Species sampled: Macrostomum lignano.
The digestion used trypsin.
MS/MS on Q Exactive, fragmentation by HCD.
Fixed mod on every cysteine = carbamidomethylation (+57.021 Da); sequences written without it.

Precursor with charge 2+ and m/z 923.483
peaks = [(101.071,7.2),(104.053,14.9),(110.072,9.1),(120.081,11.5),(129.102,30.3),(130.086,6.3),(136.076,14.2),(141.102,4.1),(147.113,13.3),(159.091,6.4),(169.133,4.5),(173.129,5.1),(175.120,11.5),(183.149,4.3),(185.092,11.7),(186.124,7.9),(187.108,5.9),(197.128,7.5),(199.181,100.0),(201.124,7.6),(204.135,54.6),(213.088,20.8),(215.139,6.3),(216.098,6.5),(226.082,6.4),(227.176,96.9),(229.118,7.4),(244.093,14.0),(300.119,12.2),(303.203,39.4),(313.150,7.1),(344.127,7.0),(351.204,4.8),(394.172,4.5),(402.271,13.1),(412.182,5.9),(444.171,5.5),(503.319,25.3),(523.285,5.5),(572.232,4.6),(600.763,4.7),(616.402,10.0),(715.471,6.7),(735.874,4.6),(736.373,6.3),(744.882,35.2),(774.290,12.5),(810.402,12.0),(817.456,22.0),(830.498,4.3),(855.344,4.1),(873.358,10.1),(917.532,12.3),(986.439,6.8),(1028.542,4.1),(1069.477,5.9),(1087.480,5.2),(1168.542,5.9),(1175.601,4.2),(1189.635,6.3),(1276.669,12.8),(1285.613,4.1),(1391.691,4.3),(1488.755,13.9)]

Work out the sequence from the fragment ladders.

The precursor at m/z 923.483, charge 2+, has a neutral mass of 1844.951 Da.

Starting from water plus a proton (19.018), the y series reads from the C-terminus:
y1 147.113: +128.095 = K
y2 204.135: +57.022 = G
y3 303.203: +99.068 = V
y4 402.271: +99.068 = V
y5 503.319: +101.048 = T
y6 616.402: +113.083 = L/I
y7 715.471: +99.069 = V
y8 830.498: +115.027 = D
y9 917.532: +87.034 = S
y 1189.635: +272.103 = a stretch of undetermined residues
y 1276.669: +87.034 = S
y 1391.691: +115.022 = D
y 1488.755: +97.064 = P
MH+ exceeds the last y ion by 357.20, corresponding to a stretch of undetermined residues

These steps get as far as <357.20>PDS<272.103>SDVLTVVGK, leaving the gaps open. L is written for L/I.

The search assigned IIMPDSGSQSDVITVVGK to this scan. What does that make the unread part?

The gap of 357.20 is IIM, calculated 357.209.
The gap of 272.103 is GSQ, calculated 272.112.
Calculated mass 1844.955 Da; observed 1844.951 Da.

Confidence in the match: 99%
Peak annotations: 147.113 [y1] | 204.135 [y2] | 303.203 [y3] | 402.271 [y4] | 503.319 [y5] | 616.402 [y6] | 715.471 [y7] | 830.498 [y8] | 917.532 [y9] | 1189.635 [y12] | 1276.669 [y13] | 1391.691 [y14] | 1488.755 [y15] | 744.882 [y15^2+] | 810.402 [y16^2+] | 227.176 [b2] | 129.102 [y1-H2O] | 130.086 [y1-NH3] | 186.124 [y2-H2O] | 187.108 [y2-NH3] | 735.874 [y15-H2O^2+] | 736.373 [y15-NH3^2+] | 199.181 [a2] | 173.129 [int(TV-CO)] | 185.092 [int(PD-CO)] | 197.128 [int(IT-H2O)] | 201.124 [int(TV)] | 213.088 [int(PD)] | 215.139 [int(IT)] | 216.098 [int(SQ)] | 300.119 [int(PDS)] | 344.127 [int(MPD)] | 444.171 [int(PDSGS)] | 572.232 [int(PDSGSQ)] | 101.071 [immonium Q] | 104.053 [immonium M]